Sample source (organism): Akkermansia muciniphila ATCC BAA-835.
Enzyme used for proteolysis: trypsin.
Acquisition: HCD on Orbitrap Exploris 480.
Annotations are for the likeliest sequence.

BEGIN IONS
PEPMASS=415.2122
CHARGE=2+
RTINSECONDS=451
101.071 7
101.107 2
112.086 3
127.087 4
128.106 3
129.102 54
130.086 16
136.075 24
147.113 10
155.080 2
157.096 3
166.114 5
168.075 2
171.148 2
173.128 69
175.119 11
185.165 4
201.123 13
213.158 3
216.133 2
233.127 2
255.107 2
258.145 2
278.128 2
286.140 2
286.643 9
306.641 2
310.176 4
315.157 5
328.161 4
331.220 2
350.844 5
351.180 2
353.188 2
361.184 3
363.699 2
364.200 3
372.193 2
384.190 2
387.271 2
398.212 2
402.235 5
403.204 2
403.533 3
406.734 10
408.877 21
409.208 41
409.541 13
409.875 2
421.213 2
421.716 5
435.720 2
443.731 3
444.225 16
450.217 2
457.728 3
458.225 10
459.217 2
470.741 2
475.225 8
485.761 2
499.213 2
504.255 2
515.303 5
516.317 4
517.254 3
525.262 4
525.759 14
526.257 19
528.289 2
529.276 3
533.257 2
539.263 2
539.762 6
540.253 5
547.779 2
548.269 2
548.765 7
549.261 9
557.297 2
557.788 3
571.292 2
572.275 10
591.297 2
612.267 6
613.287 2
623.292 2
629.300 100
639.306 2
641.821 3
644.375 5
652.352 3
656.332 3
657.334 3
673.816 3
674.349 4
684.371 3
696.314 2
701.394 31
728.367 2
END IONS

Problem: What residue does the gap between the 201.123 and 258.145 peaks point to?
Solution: Taking the difference yields 57.022, in agreement with glycine (G), residue mass 57.021.

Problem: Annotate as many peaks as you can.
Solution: 629.300 is y(6)+, 173.128 is a(2)+, 526.257 is b(6)+, 201.123 is b(2)+, 175.119 is y(1)+, 572.275 is y(5)+, 286.643 is y(5)++, 475.225 is y(4)+, 612.267 is y(6)-NH3+, 315.157 is y(6)++, 361.184 is y(3)+, 112.086 is immonium R-NH3, 728.367 is y(7)+, 258.145 is b(3)+, 278.128 is y(5)-NH3++, 306.641 is y(6)-NH3++

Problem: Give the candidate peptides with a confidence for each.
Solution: TVGPNGER (confidence 0.99)

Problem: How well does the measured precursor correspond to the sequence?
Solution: The error is +1.0 ppm relative to the theoretical m/z of 415.2118.

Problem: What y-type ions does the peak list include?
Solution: y1, y3, y4, y5, y6 and y7.